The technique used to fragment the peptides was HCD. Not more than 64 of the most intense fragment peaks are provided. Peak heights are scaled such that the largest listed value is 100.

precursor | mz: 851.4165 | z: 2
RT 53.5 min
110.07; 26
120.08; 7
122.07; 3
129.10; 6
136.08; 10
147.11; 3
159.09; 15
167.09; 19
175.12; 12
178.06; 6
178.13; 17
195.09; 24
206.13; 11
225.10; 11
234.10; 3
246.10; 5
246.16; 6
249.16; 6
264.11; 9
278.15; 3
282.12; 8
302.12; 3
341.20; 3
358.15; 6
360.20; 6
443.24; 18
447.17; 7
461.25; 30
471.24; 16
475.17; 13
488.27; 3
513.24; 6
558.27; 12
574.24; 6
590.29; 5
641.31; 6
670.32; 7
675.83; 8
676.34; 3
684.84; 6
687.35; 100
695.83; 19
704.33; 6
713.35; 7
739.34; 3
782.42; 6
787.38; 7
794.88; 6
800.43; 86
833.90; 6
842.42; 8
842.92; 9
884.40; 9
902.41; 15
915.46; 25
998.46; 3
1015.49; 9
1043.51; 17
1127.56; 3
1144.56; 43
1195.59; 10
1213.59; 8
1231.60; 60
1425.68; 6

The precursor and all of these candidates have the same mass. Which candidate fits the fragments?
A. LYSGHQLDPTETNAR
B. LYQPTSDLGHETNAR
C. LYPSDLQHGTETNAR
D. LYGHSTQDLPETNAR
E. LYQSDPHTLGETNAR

D (LYGHSTQDLPETNAR).

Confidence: 0.99
Peak assignments:
mz,ion
110.07,immonium H
136.08,immonium Y
167.09,internal-GH-CO
175.12,y1
195.09,internal-GH
225.10,internal-HS
246.16,y2
249.16,a2
264.11,internal-GHS-H2O
282.12,internal-GHS
358.15,internal-YGH
360.20,y3
443.24,y4-H2O
461.25,y4
471.24,b4
558.27,b5
590.29,y5
641.31,b6-H2O
670.32,y6-NH3
675.83,y12-H2O++
684.84,y12++
687.35,y6
704.33,y13-H2O++
713.35,y13++
782.42,y7-H2O
787.38,b7
794.88,y14++
800.43,y7
842.42,precursor-H2O++
842.92,precursor-NH3++
884.40,b8-H2O
902.41,b8
915.46,y8
998.46,b9-NH3
1015.49,b9
1043.51,y9
1144.56,y10
1213.59,y11-H2O
1231.60,y11
1425.68,y13